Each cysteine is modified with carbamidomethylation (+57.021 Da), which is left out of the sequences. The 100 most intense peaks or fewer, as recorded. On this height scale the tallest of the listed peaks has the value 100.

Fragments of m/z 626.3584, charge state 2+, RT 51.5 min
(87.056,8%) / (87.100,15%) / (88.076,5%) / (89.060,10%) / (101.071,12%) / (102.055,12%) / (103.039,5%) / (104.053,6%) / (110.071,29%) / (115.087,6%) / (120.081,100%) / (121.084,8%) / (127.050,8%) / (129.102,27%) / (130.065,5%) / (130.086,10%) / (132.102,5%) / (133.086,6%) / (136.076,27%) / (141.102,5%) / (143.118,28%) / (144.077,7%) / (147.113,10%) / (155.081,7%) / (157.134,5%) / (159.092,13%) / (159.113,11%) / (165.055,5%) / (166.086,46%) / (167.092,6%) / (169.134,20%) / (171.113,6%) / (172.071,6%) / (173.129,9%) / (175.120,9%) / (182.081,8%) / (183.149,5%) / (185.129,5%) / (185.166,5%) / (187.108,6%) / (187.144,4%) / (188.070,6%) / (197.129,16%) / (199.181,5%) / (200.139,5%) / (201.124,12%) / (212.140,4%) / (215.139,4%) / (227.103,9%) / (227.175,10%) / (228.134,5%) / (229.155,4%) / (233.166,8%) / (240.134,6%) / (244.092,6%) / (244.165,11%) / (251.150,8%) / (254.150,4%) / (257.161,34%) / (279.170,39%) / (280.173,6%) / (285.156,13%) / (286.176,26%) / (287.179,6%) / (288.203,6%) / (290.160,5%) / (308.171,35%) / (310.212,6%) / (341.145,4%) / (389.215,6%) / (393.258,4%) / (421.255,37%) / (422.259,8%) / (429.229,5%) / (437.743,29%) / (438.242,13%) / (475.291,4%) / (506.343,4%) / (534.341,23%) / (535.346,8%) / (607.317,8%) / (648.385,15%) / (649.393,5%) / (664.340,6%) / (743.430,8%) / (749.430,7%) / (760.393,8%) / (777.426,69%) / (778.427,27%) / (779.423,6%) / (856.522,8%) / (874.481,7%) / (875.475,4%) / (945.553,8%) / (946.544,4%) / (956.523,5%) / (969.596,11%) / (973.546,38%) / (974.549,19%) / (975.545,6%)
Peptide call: GIHLINEPVIF
Confidence: almost certain
Formula: C60H94N14O15
Precursor error: -0.0 ppm
Matched intensity: 62%
Backbone bonds with an ion: 9 of 10
Neutral mass: 1250.702 Da
Interpreted peaks: 166.09 = y1, 279.17 = y2, 475.29 = y4, 171.11 = b2, 308.17 = b3, 421.26 = b4, 534.34 = b5, 648.39 = b6, 777.43 = b7, 389.22 = b7++, 874.48 = b8, 437.74 = b8++, 973.55 = b9, 290.16 = b3-H2O, 760.39 = b7-NH3, 429.23 = b8-NH3++, 956.52 = b9-NH3, 143.12 = a2, 393.26 = a4, 506.34 = a5, 749.43 = a7, 945.55 = a9, 169.13 = internal PV-CO, 197.13 = internal PV, 199.18 = internal LI-CO, 200.14 = internal IN-CO, 227.10 = internal EP, 227.18 = internal LI, 228.13 = internal IN, 244.09 = internal NE, 251.15 = internal IH, 310.21 = internal PVI, 341.15 = internal NEP, 87.06 = imm N, 102.06 = imm E, 110.07 = imm H, 120.08 = imm F, 121.08 = imm F 13C, 280.17 = y2 13C, 422.26 = b4 13C, 438.24 = b8++ 13C, 535.35 = b5 13C, 649.39 = b6 13C, 778.43 = b7 13C, 974.55 = b9 13C, 975.55 = b9 13C2

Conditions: Conditions of this sample: material: liver. The protein sample was treated with trypsin for digestion. Note that fragmentation was by HCD.